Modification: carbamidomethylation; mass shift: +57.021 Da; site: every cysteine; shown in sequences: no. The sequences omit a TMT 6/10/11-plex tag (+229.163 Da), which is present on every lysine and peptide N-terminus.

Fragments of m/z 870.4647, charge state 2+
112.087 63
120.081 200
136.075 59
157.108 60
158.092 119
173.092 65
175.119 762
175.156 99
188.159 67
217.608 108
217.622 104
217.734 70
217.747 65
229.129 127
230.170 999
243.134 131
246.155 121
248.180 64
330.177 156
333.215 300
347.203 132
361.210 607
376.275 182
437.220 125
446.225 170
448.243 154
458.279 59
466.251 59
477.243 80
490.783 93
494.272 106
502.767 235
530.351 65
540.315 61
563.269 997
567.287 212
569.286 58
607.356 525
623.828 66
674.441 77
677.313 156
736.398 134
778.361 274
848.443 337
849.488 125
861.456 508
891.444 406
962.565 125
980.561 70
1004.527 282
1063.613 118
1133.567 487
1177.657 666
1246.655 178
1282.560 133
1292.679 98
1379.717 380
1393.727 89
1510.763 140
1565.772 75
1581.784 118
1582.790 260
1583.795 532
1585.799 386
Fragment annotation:
m/z 175.119: y1
m/z 246.155: y2
m/z 347.203: y3
m/z 494.272: y4
m/z 607.356: y5
m/z 736.398: y6
m/z 849.488: y7
m/z 962.565: y8
m/z 1063.613: y9
m/z 1177.657: y10
m/z 1292.679: y11
m/z 1379.717: y12
m/z 361.210: b1
m/z 448.243: b2
m/z 563.269: b3
m/z 677.313: b4
m/z 778.361: b5
m/z 891.444: b6
m/z 1004.527: b7
m/z 1133.567: b8
m/z 1246.655: b9
m/z 1393.727: b10
m/z 157.108: y1-H2O
m/z 158.092: y1-NH3
m/z 229.129: y2-NH3
m/z 330.177: y3-NH3
m/z 477.243: y4-NH3
m/z 333.215: a1
m/z 861.456: parent-H2O++
m/z 173.092: internal TA
m/z 243.134: internal IE
m/z 112.087: immonium R-NH3
m/z 120.081: immonium F
m/z 230.170: intact tag
Shortlist:
  MSDNTLIELFTAR (very strong)
Modified residues: only the fixed ones; Formula: C73[13C]4H127N18[15N]O24S; Theoretical neutral mass: 1738.9127 Da; Mass error: +1.3 ppm; Intensity explained: 70%; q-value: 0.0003; From protein: Lactate utilization protein (DQK91_10510, A0A6P1ZIQ6); Protein positions: 1-13; Taxon: Oceanidesulfovibrio marinus; Stretches of unproven order: none

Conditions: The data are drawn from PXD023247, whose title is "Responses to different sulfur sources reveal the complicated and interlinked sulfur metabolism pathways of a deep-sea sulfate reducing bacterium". Biological source: Oceanidesulfovibrio marinus. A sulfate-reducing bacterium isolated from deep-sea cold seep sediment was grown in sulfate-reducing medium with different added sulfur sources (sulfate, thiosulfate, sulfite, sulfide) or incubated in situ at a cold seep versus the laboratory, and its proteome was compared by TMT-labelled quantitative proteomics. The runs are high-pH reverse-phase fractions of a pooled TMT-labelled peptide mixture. Proteolytic enzyme: trypsin. Setup: Q Exactive Plus, HCD.